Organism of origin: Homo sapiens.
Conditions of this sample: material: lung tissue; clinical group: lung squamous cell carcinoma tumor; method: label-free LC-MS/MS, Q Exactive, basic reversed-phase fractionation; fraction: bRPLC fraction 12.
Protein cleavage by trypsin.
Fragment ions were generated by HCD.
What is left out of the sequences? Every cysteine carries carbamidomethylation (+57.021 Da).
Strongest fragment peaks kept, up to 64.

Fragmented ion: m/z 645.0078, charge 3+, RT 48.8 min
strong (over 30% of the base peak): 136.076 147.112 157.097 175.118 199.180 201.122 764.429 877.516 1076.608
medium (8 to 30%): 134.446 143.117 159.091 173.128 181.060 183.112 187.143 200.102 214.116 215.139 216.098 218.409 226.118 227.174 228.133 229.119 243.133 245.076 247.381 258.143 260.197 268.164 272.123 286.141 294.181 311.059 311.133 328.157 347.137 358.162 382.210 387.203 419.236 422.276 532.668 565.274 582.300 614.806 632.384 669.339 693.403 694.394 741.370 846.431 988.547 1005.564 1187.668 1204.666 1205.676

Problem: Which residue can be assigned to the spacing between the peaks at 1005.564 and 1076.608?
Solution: The step is 71.044; alanine (A) has residue mass 71.037 and matches it.

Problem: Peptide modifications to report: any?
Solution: Yes, this peptide has carbamylation on the N-terminus.

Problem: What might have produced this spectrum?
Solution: (+43.01)-IEDLSQQAQLAAAEKFK
Confidence in the match: 99%

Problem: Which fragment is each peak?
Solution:
- 147.11: y1
- 294.18: y2
- 422.28: y3
- 764.43: y7
- 877.52: y8
- 1005.56: y9
- 1076.61: y10
- 1204.67: y11
- 157.10: b1
- 286.14: b2
- 988.55: y9-17
- 258.14: a2
- 214.12: internal AAA
- 272.12: internal AAE
- 358.16: internal EDL
- 1205.68: y11 isotope

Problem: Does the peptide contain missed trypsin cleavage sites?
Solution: Total missed: 1 (after K15).

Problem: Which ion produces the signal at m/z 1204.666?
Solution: The m/z 1204.666 peak is y11, meaning the last 11 residues (QAQLAAAEKFK), charge 1+.